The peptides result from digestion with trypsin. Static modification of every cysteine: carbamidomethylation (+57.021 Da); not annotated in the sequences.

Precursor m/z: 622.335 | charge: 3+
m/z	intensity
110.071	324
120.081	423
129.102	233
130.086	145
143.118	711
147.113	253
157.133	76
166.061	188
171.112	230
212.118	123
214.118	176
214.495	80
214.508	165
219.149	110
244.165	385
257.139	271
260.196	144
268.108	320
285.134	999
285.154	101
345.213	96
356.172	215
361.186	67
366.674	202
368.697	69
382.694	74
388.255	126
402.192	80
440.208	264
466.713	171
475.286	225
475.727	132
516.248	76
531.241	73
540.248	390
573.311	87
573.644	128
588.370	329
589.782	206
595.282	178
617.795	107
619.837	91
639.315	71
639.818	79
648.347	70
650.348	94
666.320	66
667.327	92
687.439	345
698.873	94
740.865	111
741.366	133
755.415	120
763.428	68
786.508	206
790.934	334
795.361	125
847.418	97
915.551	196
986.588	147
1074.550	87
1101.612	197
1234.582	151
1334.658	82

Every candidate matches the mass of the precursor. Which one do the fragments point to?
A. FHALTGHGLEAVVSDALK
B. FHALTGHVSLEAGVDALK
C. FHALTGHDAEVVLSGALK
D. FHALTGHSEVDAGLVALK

Option C. Matched b and y ions stand at 11 for A, 11 for B, 23 for C and 11 for D.

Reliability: 99%
Assigned peaks:
147.113  y1
260.196  y2
388.255  y4
475.286  y5
588.370  y6
687.439  y7
786.508  y8
915.551  y9
986.588  y10
1101.612  y11
619.837  y12 2+
648.347  y13 2+
698.873  y14 2+
755.415  y15 2+
790.934  y16 2+
573.311  y17 3+
285.134  b2
356.172  b3
382.694  b7 2+
440.208  b8 2+
475.727  b9 2+
540.248  b10 2+
589.782  b11 2+
639.315  b12 2+
129.102  y1-H2O
130.086  y1-NH3
531.241  b10-H2O 2+
257.139  a2
110.071  immonium H
120.081  immonium F
573.644  y17 3+ isotope
639.818  b12 2+ isotope
Likely co-fragmented peptide: AVGGVFVCSSHLSAFTPK [z=3] - b2 171.112, y2 244.165, b4 285.154, y3 345.213, y6 650.348, y7 763.428, y10 1074.550, y11 1234.582